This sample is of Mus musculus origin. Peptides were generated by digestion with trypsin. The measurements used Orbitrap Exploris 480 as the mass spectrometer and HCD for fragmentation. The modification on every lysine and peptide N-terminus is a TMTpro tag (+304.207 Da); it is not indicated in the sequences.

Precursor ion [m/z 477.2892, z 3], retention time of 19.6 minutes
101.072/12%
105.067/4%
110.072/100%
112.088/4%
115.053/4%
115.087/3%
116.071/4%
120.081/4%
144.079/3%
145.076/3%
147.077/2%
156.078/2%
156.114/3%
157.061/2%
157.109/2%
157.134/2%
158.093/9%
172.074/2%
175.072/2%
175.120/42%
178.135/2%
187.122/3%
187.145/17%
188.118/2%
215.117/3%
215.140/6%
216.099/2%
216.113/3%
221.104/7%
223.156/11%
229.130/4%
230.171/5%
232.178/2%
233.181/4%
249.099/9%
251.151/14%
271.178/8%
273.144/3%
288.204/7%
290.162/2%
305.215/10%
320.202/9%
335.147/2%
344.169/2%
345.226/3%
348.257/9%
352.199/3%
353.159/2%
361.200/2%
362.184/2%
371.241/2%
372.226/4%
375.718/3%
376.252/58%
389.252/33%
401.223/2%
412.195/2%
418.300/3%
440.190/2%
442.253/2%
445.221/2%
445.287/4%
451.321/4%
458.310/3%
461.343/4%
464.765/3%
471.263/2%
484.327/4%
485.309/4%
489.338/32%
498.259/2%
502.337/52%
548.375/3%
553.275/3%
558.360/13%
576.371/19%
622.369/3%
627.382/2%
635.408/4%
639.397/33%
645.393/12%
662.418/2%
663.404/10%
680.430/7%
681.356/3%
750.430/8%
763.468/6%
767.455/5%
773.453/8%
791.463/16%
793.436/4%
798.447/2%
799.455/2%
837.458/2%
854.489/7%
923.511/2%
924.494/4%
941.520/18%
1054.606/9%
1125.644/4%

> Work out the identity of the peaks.
y(1) 175.120, y(2) 288.204, y(3) 389.252, y(4) 502.337, y(5) 639.397, y(5)++ 320.202, y(6) 767.455, y(7) 854.489, y(8) 941.520, y(8)++ 471.263, y(9) 1054.606, b(1) 376.252, b(2) 489.338, b(3) 576.371, b(4) 663.404, b(5) 791.463, b(6)++ 464.765, y(1)-H2O 157.109, y(1)-NH3 158.093, y(2)-NH3 271.178, y(3)-H2O 371.241, y(3)-NH3 372.226, y(4)-H2O 484.327, y(4)-NH3 485.309, y(5)-NH3 622.369, y(6)-NH3 750.430, y(6)-NH3++ 375.718, y(7)-NH3 837.458, y(8)-H2O 923.511, y(8)-NH3 924.494, b(3)-H2O 558.360, b(4)-H2O 645.393, b(5)-H2O 773.453, a(1) 348.257, a(2) 461.343, a(3) 548.375, a(4) 635.408, a(5) 763.468, int SS-CO 147.077, int SS-H2O 157.061, int SS 175.072, int LT-CO 187.145, int LT 215.140, int SQ 216.099, int HL-CO 223.156, int HL 251.151, int SQH-H2O 335.147, int HLT 352.199, int SQH 353.159, int SSQH 440.190, immonium Q 101.072, immonium H 110.072, immonium R-NH3 112.088, intact tag 305.215

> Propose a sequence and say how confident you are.
AISSQHLTLR
Certainty: confident, 99%
Alternatives: none found